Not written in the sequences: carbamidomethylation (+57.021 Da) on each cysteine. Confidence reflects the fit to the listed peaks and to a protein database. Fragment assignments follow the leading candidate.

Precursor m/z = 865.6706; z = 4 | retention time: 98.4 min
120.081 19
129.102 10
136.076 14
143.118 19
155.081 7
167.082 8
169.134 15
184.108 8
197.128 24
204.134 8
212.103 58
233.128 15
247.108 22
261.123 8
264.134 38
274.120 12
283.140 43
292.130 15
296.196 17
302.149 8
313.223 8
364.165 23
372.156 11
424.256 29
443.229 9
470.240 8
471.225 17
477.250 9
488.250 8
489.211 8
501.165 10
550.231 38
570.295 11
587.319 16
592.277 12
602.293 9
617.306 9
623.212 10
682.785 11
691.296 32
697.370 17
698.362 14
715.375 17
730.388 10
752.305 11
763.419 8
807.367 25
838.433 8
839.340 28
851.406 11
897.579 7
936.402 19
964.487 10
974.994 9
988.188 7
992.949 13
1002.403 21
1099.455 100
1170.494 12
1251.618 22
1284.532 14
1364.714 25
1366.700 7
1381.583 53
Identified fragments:
* 1099.455 = y9
* 212.103 = PN internal
* 1381.583 = y12
* 283.140 = QPG internal
* 550.231 = y9^2+
* 264.134 = a2
* 691.296 = y12^2+
* 424.256 = PVVQ internal
* 839.340 = y7
* 197.128 = PV internal
* 364.165 = y3
* 1002.403 = y8
* 120.081 = immonium F
* 471.225 = b4-NH3
* 697.370 = b6-H2O
* 715.375 = b6
* 296.196 = PVV internal
* 587.319 = b5
* 169.134 = PV-CO internal
* 292.130 = b2
* 233.128 = YP-CO internal
* 136.076 = immonium Y
* 1284.532 = y11
* 274.120 = b2-H2O
* 1170.494 = y10
* 592.277 = y5
* 570.295 = b5-NH3
* 752.305 = y6
* 372.156 = b3-NH3
* 682.785 = y12-NH3^2+
* 129.102 = y1-H2O
* 730.388 = b13-H2O^2+
* 623.212 = PYSCD internal
* 477.250 = y4
* 602.293 = PNYNI internal
* 204.134 = y2
* 489.211 = PNYN internal
* 184.108 = PN-CO internal
* 470.240 = b4-H2O
* 302.149 = PGF internal
* 261.123 = YP internal
* 488.250 = b4
* 155.081 = PG internal
Match: QYPVVQPGFVSFKPNYNIPNAPYSCDICGK - 99%
Modifications: only the fixed ones | Chemical formula: C158H231N39O45S2 | Calculated mass: 3458.6428 Da | Matched intensity: 76% | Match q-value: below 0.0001 | Neutral mass: 3458.653 Da | Order not shown by the fragments: Q1-Y2, P3-V4, P7-I18, G29-K30

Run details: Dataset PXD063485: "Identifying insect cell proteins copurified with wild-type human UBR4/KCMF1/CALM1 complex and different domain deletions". Biological source: Trichoplusia ni. Sample conditions: strain: High Five cells; material: purified recombinant human UBR4/KCMF1/CALM1 complex with copurified insect proteins; extract: HisTrap affinity and size-exclusion purification. Protein digestion was performed with trypsin. Tandem mass spectra were obtained on Orbitrap Exploris 480 by means of HCD fragmentation.